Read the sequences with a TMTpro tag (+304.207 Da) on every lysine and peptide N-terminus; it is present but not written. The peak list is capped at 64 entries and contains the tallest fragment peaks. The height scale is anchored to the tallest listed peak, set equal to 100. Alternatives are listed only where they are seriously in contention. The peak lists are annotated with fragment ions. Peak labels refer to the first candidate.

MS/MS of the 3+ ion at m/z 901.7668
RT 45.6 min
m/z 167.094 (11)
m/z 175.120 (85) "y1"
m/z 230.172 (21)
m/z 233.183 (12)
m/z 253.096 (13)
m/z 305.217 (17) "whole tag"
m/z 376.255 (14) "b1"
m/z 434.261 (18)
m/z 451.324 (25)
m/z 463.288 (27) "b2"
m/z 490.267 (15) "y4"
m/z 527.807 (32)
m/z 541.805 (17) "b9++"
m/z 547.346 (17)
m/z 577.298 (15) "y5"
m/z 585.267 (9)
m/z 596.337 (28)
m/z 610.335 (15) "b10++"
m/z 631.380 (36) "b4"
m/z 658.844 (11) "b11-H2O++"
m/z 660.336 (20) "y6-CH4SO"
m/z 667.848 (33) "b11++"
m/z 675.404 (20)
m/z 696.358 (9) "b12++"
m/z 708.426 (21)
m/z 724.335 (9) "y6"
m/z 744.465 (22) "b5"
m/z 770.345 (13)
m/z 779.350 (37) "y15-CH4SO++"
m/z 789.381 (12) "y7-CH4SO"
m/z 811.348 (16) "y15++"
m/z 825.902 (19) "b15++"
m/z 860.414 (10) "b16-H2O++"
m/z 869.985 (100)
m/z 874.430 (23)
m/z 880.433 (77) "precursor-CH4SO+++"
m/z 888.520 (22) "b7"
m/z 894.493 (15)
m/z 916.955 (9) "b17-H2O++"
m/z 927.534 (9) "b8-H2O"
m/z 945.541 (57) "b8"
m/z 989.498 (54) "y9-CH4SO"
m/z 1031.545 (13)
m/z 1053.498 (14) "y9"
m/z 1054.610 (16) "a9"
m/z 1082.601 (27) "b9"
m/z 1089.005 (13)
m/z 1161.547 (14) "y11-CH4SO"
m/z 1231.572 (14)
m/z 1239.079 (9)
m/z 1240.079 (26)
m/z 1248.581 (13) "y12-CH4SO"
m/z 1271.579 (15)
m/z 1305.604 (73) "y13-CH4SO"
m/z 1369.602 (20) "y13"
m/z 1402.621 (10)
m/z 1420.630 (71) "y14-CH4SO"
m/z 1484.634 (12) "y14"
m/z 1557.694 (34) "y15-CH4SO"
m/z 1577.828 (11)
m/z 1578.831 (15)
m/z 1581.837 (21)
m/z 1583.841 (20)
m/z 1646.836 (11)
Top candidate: ASPALGSGHHDGSGDSLEM(ox)SSLDR
ID confidence: secure, 99%
Formula: C103[13C]7H176N32[15N]2O43S; Precursor error: +9.6 ppm; Intensity explained: 63%; Bonds covered: 15 of 23; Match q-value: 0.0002; Neutral mass: 2702.279 Da; Stretches of unproven order: P3-A4, G6-S7, S13-D15, S16-E18, S21-D23

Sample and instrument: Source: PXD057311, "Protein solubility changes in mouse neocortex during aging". Organism of origin: Mus musculus. Recorded for this sample: run type: fraction series; material: neocortex; fraction: basic pH fraction 42. The proteins underwent trypsin digestion. The instrument was Orbitrap Exploris 480, and the fragmentation method was HCD.